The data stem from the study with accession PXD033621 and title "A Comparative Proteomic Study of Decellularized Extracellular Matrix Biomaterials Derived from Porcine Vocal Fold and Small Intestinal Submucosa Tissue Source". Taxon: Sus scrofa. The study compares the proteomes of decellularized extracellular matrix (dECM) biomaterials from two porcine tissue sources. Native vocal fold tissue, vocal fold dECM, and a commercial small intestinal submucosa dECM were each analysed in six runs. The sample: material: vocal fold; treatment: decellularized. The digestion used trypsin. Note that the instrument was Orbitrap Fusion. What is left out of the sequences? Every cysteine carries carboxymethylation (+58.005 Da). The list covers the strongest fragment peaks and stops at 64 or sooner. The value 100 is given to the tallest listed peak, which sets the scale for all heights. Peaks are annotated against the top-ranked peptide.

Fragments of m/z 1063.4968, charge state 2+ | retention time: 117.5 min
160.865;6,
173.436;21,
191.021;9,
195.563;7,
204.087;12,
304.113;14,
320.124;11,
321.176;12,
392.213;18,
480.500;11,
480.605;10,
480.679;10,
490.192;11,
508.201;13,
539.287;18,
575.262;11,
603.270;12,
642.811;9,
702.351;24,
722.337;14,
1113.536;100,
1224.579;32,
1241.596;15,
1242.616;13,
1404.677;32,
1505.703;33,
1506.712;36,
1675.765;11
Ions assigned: 1113.536 y9, 1506.712 y12 M+1, 1505.703 y12, 1224.579 y10-NH3, 1404.677 y11, 702.351 y6, 392.213 y4, 539.287 y5, 1241.596 y10, 304.113 b3, 722.337 b7, 508.201 b5, 603.270 b6-H2O, 321.176 y3, 320.124 int. DFG, 490.192 b5-H2O, 575.262 int. YQPW
Match: STDFGLTYQPWQYFASSK, very high
Molecular formula: C100H136N22O30; Calculated monoisotopic mass: 2124.9793 Da; Error: -0.1 ppm; Matched intensity: 77%; Cleavages seen: 10 of 17